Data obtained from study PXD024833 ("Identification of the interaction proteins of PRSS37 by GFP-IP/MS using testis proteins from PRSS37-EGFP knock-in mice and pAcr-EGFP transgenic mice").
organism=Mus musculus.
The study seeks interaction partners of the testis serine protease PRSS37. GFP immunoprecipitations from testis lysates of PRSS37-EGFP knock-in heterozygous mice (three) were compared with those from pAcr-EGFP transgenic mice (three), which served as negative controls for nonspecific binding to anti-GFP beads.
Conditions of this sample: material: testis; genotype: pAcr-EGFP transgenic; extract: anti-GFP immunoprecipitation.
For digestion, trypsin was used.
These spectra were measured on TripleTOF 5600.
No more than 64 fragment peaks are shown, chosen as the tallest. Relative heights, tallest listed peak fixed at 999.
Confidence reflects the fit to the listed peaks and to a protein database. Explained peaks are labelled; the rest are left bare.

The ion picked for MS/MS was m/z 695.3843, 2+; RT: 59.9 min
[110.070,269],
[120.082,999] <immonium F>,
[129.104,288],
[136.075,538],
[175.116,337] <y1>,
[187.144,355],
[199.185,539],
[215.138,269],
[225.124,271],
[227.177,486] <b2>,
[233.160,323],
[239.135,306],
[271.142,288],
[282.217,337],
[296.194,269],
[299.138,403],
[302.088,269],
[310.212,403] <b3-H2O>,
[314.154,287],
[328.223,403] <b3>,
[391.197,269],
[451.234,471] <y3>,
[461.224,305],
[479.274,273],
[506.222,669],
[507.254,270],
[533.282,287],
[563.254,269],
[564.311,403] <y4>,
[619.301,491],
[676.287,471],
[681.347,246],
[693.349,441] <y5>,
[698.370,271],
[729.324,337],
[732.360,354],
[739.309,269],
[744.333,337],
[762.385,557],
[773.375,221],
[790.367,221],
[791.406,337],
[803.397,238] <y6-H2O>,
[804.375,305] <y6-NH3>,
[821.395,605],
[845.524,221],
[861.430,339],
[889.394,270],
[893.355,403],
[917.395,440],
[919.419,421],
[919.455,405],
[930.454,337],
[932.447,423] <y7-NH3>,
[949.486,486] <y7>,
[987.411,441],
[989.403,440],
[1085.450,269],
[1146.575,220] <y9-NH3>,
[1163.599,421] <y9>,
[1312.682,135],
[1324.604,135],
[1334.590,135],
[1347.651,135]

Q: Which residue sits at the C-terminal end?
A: R (arginine).

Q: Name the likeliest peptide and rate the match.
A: LLTLQQELEFR
Confidence: 99%

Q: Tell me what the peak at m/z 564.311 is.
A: For m/z 564.311, the assignment is y4: the last 4 residues (LEFR), charge 1+.

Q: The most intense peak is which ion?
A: The identity of the m/z 120.082 peak is immonium F: the immonium ion of phenylalanine.